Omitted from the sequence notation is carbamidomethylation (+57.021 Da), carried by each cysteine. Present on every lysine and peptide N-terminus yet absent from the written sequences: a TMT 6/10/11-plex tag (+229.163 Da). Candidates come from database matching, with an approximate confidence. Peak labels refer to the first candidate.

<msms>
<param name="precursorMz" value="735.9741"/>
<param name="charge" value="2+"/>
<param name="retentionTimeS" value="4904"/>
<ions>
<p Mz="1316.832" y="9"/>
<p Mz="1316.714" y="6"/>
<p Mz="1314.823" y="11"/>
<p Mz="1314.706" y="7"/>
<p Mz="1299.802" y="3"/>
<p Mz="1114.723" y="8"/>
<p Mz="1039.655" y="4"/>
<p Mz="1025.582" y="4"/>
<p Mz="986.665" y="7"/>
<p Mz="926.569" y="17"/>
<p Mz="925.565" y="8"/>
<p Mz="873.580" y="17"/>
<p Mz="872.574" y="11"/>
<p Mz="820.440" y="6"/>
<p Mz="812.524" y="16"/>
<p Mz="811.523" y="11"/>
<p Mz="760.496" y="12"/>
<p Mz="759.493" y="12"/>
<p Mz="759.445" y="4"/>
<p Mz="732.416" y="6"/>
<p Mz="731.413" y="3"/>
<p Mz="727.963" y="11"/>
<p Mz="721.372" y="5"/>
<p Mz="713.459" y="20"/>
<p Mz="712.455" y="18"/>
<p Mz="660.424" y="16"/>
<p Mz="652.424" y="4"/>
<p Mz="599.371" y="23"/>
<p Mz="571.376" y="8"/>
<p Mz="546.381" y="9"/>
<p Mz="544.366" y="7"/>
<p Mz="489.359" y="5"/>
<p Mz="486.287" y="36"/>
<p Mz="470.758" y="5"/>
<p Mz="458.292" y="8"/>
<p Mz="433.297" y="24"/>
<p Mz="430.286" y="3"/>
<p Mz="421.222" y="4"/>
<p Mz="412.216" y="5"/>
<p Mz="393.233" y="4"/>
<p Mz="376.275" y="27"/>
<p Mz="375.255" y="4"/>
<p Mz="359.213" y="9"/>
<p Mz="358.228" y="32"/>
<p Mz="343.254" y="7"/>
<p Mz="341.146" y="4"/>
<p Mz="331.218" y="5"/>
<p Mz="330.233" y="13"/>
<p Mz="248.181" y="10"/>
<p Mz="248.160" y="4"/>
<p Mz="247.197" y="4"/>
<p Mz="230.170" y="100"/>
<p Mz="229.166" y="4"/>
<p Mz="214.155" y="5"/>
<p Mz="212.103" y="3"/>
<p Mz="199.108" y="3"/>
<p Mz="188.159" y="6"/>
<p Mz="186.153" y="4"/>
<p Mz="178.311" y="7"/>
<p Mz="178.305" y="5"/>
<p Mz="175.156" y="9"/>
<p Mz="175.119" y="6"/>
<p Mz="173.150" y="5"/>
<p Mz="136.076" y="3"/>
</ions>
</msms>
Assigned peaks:
- 230.17: cleaved tag
- 330.23: a1
- 358.23: b1
- 376.28: y1
- 433.30: y2
- 458.29: a2
- 486.29: b2
- 546.38: y3
- 571.38: a3
- 599.37: b3
- 660.42: y4
- 712.46: b4
- 759.49: y5
- 811.52: b5
- 872.57: y6
- 925.57: b6
Candidate: QQILVNIGK 99%
Modifications: only the fixed ones
Formula: C61[13C]8H121N15[15N]2O17
Monoisotopic mass: 1469.9335 Da
Explained intensity: 52%
Bonds covered: 8 of 8
Protein match: Gasdermin-D (Gsdmd, Q9D8T2)
Position in protein: 312-320
Measured neutral mass: 1469.934 Da
Order not fixed by the main ion series: none

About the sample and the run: Taxonomy: Mus musculus. Experimental condition: material: jejunal tissue. Protein digestion was performed with trypsin. How were the spectra acquired? On Orbitrap Fusion Lumos, using HCD.